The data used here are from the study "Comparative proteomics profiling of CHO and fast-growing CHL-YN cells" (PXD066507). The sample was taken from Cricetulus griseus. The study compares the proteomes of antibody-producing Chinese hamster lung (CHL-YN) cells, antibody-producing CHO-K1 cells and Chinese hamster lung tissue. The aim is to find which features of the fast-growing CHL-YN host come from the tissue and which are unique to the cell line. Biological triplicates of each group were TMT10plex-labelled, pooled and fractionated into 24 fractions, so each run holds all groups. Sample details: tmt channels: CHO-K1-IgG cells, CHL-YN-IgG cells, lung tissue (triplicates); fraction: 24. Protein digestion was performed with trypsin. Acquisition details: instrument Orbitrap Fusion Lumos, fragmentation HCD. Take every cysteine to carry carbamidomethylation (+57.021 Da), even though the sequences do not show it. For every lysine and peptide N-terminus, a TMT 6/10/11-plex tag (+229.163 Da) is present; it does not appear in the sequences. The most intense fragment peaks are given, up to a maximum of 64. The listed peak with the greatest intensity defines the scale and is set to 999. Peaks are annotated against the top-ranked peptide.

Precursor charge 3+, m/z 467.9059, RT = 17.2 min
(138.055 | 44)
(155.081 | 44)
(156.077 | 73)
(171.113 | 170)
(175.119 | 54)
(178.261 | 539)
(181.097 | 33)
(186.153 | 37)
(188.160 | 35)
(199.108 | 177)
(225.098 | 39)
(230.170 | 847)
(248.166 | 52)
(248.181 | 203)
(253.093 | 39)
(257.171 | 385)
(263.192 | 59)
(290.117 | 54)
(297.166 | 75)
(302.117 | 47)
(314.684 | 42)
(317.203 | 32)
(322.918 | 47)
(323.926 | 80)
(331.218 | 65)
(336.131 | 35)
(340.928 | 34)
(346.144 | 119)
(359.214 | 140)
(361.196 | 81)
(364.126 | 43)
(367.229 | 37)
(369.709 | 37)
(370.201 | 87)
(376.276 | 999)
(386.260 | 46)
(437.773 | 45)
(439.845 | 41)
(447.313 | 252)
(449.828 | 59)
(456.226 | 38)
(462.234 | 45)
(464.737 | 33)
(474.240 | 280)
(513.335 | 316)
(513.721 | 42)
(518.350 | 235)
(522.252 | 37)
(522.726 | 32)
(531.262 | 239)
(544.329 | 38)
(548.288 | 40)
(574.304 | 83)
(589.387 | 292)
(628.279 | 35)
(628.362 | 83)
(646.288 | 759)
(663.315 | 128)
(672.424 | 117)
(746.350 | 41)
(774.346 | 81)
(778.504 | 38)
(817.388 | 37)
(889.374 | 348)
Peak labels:
- 376.276: y(1)+
- 513.335: y(2)+
- 257.171: y(2)++
- 628.362: y(3)+
- 314.684: y(3)++
- 464.737: y(6)++
- 522.252: y(7)++
- 359.214: b(1)+
- 474.240: b(2)+
- 531.262: b(3)+
- 646.288: b(4)+
- 774.346: b(5)+
- 889.374: b(6)+
- 513.721: b(7)++
- 369.709: y(4)-H2O++
- 370.201: y(4)-NH3++
- 456.226: b(2)-H2O+
- 628.279: b(4)-H2O+
- 331.218: a(1)+
- 746.350: a(5)+
- 462.234: precursor-NH3+++
- 225.098: internal-DH-CO
- 253.093: internal-DH
- 230.170: intact tag
What it could be:
1) EDGDQDHK (confident, 99%)
Modifications: only the fixed ones
Molecular formula: C52[13C]8H94N14[15N]2O22
Calculated monoisotopic mass: 1400.6938 Da
Precursor mass error: +1.5 ppm
Share of listed intensity explained: 58%
Organism: Cricetulus griseus
Observed mass: 1400.696 Da